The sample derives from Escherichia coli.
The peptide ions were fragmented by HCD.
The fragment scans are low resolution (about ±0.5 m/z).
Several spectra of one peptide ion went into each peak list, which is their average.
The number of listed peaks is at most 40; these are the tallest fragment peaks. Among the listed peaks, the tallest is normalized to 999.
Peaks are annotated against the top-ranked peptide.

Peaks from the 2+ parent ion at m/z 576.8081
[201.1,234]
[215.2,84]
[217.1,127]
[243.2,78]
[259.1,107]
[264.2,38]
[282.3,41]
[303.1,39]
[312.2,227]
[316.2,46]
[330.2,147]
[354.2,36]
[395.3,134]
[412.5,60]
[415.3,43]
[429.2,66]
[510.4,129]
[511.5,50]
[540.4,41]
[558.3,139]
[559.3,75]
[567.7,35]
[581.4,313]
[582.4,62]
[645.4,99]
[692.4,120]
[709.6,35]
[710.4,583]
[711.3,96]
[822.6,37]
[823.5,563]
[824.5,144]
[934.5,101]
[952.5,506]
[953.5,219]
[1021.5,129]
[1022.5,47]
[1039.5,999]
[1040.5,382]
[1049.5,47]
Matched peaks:
| m/z | ion |
|---|---|
| 395.3 | y3 +L[Label:13C(6)]EK |
| 510.4 | y4 +D |
| 581.4 | y5 +A |
| 710.4 | y6 +E |
| 823.5 | y7 +I |
| 412.5 | y7++ |
| 952.5 | y8 +E |
| 1039.5 | y9 +S |
| 201.1 | b2 +IS |
| 330.2 | b3 +E |
| 259.1 | y2-NH3 |
| 282.3 | y5-H2O++ |
| 692.4 | y6-H2O |
| 934.5 | y8-H2O |
| 1021.5 | y9-H2O |
| 312.2 | b3-H2O |
| 415.3 | a4 |
| 567.7 | precursor-H2O++ |
| 511.5 | y4 iso1 |
| 582.4 | y5 iso1 |
| 711.3 | y6 iso1 |
| 824.5 | y7 iso1 |
| 953.5 | y8 iso1 |
| 1040.5 | y9 iso1 |
Peptide call: ISEIEADL[Label:13C(6)]EK
Confidence in the match: firm
Mods: a heavy SILAC label on L8
Backbone bonds with an ion: 7 of 9
From protein: UPF0325 protein YaeH (yaeH, P62768)
Position in protein: 115-124
Protein's organism: Escherichia coli
Order not shown by the fragments: L8-K10